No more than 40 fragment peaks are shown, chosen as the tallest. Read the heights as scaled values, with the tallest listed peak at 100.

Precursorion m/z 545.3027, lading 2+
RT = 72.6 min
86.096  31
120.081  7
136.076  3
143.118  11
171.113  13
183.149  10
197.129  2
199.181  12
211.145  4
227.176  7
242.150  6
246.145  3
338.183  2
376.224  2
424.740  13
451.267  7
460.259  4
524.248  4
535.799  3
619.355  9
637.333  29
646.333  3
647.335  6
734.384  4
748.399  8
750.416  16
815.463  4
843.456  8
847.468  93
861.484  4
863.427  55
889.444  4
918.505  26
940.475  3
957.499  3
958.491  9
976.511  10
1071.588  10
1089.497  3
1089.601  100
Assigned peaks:
m/z 1089.601: p
m/z 863.427: y7
m/z 86.096: immonium L/I
m/z 199.181: a2
m/z 976.511: y8
m/z 958.491: y8-H2O
m/z 619.355: y5
m/z 748.399: y6
m/z 227.176: b2
m/z 120.081: immonium F
m/z 376.224: y3
Proposed peptides:
1. LLDESRPLF, 99%
Formula: C50H80N12O15; Calculated monoisotopic mass: 1088.5866 Da; Share of listed intensity explained: 45%; Cleavages seen: 5 of 8; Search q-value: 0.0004; Taxon: Homo sapiens; Neutral mass: 1088.591 Da
Probable second peptide in the scan: GLAPLGEYRL, charge 2, m/z 544.81; its peaks: b2 171.113, b3 242.150, y3 451.267, y5 637.333, y6 750.416, y7 847.468, y8 918.505

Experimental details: The sample analysed here came from Homo sapiens. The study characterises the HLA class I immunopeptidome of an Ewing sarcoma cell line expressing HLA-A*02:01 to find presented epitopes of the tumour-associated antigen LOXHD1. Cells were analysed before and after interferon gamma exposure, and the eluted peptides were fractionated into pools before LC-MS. Experimental condition: run type: fraction series; strain: SK-N-MC expressing HLA-A*02:01; material: cells; health: Ewing sarcoma; treatment: untreated; extract: HLA class I peptides (bb7.2 immunoprecipitation); fraction: 6. Digestion: none; peptides measured without protease treatment. Data acquired on Orbitrap Fusion.